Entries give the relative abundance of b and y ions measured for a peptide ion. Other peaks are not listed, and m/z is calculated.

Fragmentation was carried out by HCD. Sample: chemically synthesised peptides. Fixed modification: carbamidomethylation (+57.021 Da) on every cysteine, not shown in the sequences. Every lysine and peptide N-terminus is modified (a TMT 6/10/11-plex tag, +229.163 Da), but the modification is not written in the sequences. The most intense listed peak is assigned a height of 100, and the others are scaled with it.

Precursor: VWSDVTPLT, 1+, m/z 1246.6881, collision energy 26
{917.493, 100} b6
{816.445, 39} b5
{717.377, 34} b4
{1127.630, 21} b8
{515.318, 8} b2
{329.239, 7} b1
{602.350, 6} b3
{330.202, 3} y3
{918.457, 3} y8
{431.250, 2} y4
{1014.546, 2} b7

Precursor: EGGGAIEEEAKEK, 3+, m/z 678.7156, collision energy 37
{838.467, 100} y12++
{601.314, 87} b5
{467.310, 86} y4++
{359.213, 75} b1
{376.276, 74} y1
{505.318, 56} y2
{596.353, 56} y6++
{714.398, 56} b6
{531.832, 54} y5++
{843.441, 53} b7
{829.935, 48} b12++
{972.484, 37} b8
{1101.526, 34} b9
{765.414, 32} b11++
{660.874, 29} y7++
{530.277, 28} b4
{933.613, 23} y4
{431.792, 21} y3++
{717.416, 21} y8++
{809.956, 21} y11++
{862.576, 19} y3
{416.234, 18} b2
{1320.741, 18} y7
{781.445, 16} y10++
{1062.656, 16} y5
{473.256, 14} b3
{1172.563, 14} b10
{1191.698, 14} y6
{752.935, 12} y9++
{1433.825, 5} y8
{1675.927, 2} y12

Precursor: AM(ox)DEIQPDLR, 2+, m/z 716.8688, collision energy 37
{288.203, 100} y2
{175.119, 16} y1
{870.468, 16} y7
{301.207, 8} b1
{500.283, 7} y4
{692.312, 5} b4
{805.396, 4} b5
{985.495, 4} y8
{563.270, 3} b3
{933.455, 3} b6
{1145.535, 3} b8
{448.243, 1} b2